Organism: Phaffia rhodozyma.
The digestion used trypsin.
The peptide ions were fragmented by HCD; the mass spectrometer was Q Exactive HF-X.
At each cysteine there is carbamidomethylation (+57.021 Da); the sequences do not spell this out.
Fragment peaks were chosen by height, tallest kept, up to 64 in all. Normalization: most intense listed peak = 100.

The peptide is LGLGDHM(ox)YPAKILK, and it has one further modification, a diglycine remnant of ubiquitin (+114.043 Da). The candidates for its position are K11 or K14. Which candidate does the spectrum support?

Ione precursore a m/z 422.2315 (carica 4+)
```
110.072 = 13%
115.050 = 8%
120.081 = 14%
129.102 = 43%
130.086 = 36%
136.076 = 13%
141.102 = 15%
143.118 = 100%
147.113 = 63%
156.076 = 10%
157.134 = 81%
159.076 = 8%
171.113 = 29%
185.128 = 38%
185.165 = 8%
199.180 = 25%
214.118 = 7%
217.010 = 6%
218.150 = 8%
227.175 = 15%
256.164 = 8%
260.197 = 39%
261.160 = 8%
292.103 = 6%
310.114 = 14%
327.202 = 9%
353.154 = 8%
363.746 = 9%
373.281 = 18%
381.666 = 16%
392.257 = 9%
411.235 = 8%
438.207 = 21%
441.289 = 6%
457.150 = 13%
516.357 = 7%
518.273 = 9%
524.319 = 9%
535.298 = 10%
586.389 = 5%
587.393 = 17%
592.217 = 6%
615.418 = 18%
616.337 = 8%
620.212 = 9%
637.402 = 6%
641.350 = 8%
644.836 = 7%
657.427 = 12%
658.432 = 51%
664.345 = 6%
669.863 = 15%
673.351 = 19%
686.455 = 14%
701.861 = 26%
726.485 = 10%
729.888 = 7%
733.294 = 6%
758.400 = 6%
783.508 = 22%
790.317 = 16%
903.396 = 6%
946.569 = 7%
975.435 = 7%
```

The ion evidence from y1 at 147.113, y2 at 260.197 and y3 at 373.281 matches a modified K11 and not a modification on K14. With the modification at K11, the peptide reads LGLGDHM(ox)YPAK(gg)ILK.

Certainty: 99%
Peak labels: imm H = 110.07 | y1-H2O = 129.10 | y1-NH3 = 130.09 | imm Y = 136.08 | a2 = 143.12 | y1 = 147.11 | b2 = 171.11 | IL-CO internal = 199.18 | IL internal = 227.18 | y2 = 260.20 | GDH internal = 310.11 | y3 = 373.28 | y6^2+ = 392.26 | PAK(gg) internal = 411.24 | GDHM(ox) internal = 457.15 | PAK(gg)I internal = 524.32 | y4 = 615.42 | PAK(gg)IL internal = 637.40 | y10-CH4SO^2+ = 641.35 | y10-H2O^2+ = 664.35 | y11-CH4SO^2+ = 669.86 | y10^2+ = 673.35 | y5 = 686.46 | y11^2+ = 701.86 | y12^2+ = 758.40 | y6 = 783.51 | b8 = 903.40 | y7 = 946.57
Likely co-fragmented peptide: ALAAALLAK [z=2] - b2 = 185.13 | y2 = 218.15 | b3 = 256.16 | b4 = 327.20 | y6 = 586.39 | y7 = 657.43